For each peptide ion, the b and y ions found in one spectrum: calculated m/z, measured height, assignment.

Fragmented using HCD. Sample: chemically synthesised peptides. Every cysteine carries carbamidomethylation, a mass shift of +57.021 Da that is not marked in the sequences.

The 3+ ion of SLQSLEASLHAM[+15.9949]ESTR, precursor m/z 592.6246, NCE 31
201.123 | 9999 <b2>
724.346 | 9003 <y13++>
624.288 | 7406 <y11++>
559.767 | 6552 <y10++>
175.119 | 6098 <y1>
847.373 | 5444 <y7>
710.314 | 4919 <y6>
424.190 | 4704 <y7++>
680.830 | 3547 <y12++>
524.248 | 3193 <y9++>
329.182 | 2988 <b3>
788.375 | 2744 <y14++>
492.241 | 2490 <y4>
480.732 | 1902 <y8++>
1047.489 | 1550 <y9>
639.277 | 1515 <y5>
1118.526 | 1412 <y10>
960.457 | 1154 <y8>
416.214 | 988 <b4>
363.199 | 945 <y3>
1247.568 | 762 <y11>
529.298 | 206 <b5>
816.410 | 182 <b8>
276.167 | 123 <y2>
1360.653 | 100 <y12>
355.661 | 93 <y6++>

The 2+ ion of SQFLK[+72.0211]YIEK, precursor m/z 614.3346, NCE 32
216.098 | 9999 <b2>
1012.571 | 5761 <y7>
752.419 | 4267 <y5>
865.503 | 3696 <y6>
276.155 | 2641 <y2>
552.303 | 2489 <y4>
363.166 | 2125 <b3>
147.113 | 2112 <y1>
389.239 | 1786 <y3>
506.789 | 348 <y7++>
433.255 | 315 <y6++>
476.250 | 274 <b4>
376.713 | 143 <y5++>
570.819 | 121 <y8++>
952.514 | 106 <b7>
420.219 | 42 <b6++>
1081.556 | 41 <b8>
839.430 | 28 <b6>
1140.630 | 22 <y8>

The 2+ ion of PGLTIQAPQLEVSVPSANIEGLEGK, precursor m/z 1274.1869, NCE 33
1114.574 | 9999 <y11>
369.213 | 3361 <b4>
681.393 | 3034 <b7>
503.282 | 2646 <y5>
268.166 | 2419 <b3>
1300.674 | 1992 <y13>
610.356 | 1952 <b6>
1866.981 | 1853 <y18>
632.325 | 1758 <y6>
482.297 | 1720 <b5>
155.081 | 1322 <b2>
859.452 | 978 <y8>
204.134 | 826 <y2>
333.177 | 729 <y3>
930.489 | 724 <y9>
1399.743 | 701 <y14>
1213.642 | 655 <y12>
1148.631 | 623 <b11>
1019.588 | 568 <b10>
745.409 | 566 <y7>
147.113 | 517 <y1>
1938.018 | 450 <y19>
906.504 | 436 <b9>
1433.800 | 376 <b14>
1247.699 | 361 <b12>
778.446 | 348 <b8>
1334.731 | 344 <b13>
1017.521 | 296 <y10>
446.261 | 291 <y4>

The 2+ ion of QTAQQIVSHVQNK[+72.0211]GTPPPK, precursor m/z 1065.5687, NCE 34
438.271 | 9999 <y4>
341.218 | 4526 <y3>
244.166 | 1815 <y2>
1361.717 | 1764 <y12>
1274.685 | 901 <y11>
429.209 | 865 <b4>
1460.786 | 800 <y13>
557.268 | 629 <b5>
1137.626 | 627 <y10>
1038.558 | 598 <y9>
1534.797 | 456 <b13>
230.114 | 429 <b2>
596.340 | 412 <y6>
301.151 | 373 <b3>

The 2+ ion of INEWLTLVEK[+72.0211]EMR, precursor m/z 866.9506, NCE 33
1077.561 | 9999 <y8>
1190.645 | 6645 <y9>
357.177 | 4174 <b3>
175.119 | 3923 <y1>
863.429 | 3867 <y6>
228.134 | 3808 <b2>
976.513 | 3718 <y7>
764.361 | 2932 <y5>
714.374 | 2920 <b11++>
1376.724 | 2484 <y10>
635.318 | 1629 <y4>
1505.767 | 1258 <y11>
306.159 | 1119 <y2>
543.256 | 1078 <b4>
435.202 | 665 <y3>
539.284 | 291 <y8++>
656.340 | 286 <b5>